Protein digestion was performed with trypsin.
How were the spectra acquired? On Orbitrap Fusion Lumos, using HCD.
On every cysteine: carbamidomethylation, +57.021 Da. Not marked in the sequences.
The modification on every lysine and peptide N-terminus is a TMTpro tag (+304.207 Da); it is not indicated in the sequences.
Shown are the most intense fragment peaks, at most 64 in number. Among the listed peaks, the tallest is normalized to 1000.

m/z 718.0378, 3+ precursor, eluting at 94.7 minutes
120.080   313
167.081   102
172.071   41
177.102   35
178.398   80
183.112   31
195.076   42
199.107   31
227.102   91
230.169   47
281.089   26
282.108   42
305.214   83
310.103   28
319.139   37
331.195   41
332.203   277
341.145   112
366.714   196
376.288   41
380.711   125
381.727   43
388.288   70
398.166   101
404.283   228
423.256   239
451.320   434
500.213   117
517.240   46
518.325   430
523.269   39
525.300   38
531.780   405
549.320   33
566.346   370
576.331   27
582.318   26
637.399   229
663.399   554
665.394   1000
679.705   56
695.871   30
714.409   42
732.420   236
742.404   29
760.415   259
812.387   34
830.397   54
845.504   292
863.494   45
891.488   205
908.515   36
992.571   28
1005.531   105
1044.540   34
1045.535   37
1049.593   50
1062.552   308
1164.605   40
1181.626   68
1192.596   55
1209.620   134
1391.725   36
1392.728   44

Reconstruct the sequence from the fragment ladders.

Taking the precursor at m/z 718.0378 with its charge of 3+, we get a neutral mass of 2151.092 Da.

Take water plus a proton (19.018) as the start and read the y series from the C-terminus:
y1 451.320: +432.302 = K(+304.21)
y2 566.346: +115.026 = D
y3 663.399: +97.053 = P
y4 830.397: +166.998 = S(+79.97)
From the last y ion to the intact peptide (MH+): 1321.70 = an unassigned stretch

The b ladder begins at 1.007 (a proton) and is read from the N-terminus:
b1 404.283: +403.276 = V with the terminal +304.21
b2 518.325: +114.042 = N
b3 665.394: +147.069 = F
b5 891.488: +226.094 = a gap that may be E + P (this step gives no order)
b6 1005.531: +114.043 = N
b7 1062.552: +57.021 = G
b8 1209.620: +147.068 = F

b 1209.620 plus y 830.397 differs from the neutral mass plus two protons by 113.09 = L/I

These steps get as far as VNF[226.094 Da]NGFLS(+79.97)PDK, leaving the gaps open. Leu and Ile weigh the same, so both are written L.

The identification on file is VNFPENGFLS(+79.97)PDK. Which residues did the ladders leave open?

The gap of 226.094 is PE, calculated 226.095.
Whole peptide: calculated 2151.090 Da, measured 2151.092.

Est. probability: 99%
Ion assignments: y1+ = 451.320, y2+ = 566.346, y3+ = 663.399, y3++ = 332.203, y4+ = 830.397, b1+ = 404.283, b2+ = 518.325, b3+ = 665.394, b5+ = 891.488, b6+ = 1005.531, b7+ = 1062.552, b8+ = 1209.620, y2-NH3+ = 549.320, y4-H3PO4+ = 732.420, y4-H2O+ = 812.387, y4-H3PO4++ = 366.714, y5-H3PO4+ = 845.504, y5-H3PO4++ = 423.256, y6-H3PO4+ = 992.571, y7-H3PO4+ = 1049.593, y7-H3PO4++ = 525.300, y8-H3PO4++ = 582.318, b7-H2O+ = 1044.540, b7-NH3+ = 1045.535, b8-NH3+ = 1192.596, b10-H3PO4+ = 1391.725, a1+ = 376.288, a3+ = 637.399, a5+ = 863.494, a8+ = 1181.626, NG internal = 172.071, PE-CO internal = 199.107, PE internal = 227.102, LS(+79.97) internal = 281.089, NGF internal = 319.139, PEN internal = 341.145, PENG internal = 398.166, F immonium = 120.080, cleaved tag = 305.214, b10-H3PO4+ iso1 = 1392.728